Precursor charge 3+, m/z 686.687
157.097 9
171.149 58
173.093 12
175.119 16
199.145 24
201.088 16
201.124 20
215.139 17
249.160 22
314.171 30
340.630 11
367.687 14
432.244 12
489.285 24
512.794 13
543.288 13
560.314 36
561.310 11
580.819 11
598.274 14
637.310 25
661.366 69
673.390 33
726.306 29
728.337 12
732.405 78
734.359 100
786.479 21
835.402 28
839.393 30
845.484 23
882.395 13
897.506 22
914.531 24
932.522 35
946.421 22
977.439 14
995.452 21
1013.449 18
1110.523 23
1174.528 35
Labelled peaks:
y1 +R	175.12
y4 +INS	489.29
y5 +A	560.31
y6 +T	661.37
y7 +A	732.41
y8 +L	845.48
y9 +S	932.52
b7	726.31
b8 +L	839.39
b10 +SS	1013.45
y5-NH3	543.29
b10-H2O	995.45
b12-H2O^2	598.27
Possible sequences:
1. ESHGSVELSSLSLATAINSR: 99%
Elemental formula: C85H144N26O33; Monoisotopic mass: 2057.0389 Da; Intensity explained: 38%; Cleavages seen: 10 of 19; Taxon: Mus musculus; Observed mass: 2057.039 Da

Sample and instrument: Species: Mus musculus. Enzyme used for proteolysis: trypsin. Recorded with HCD fragmentation (instrument: Orbitrap Exploris 480).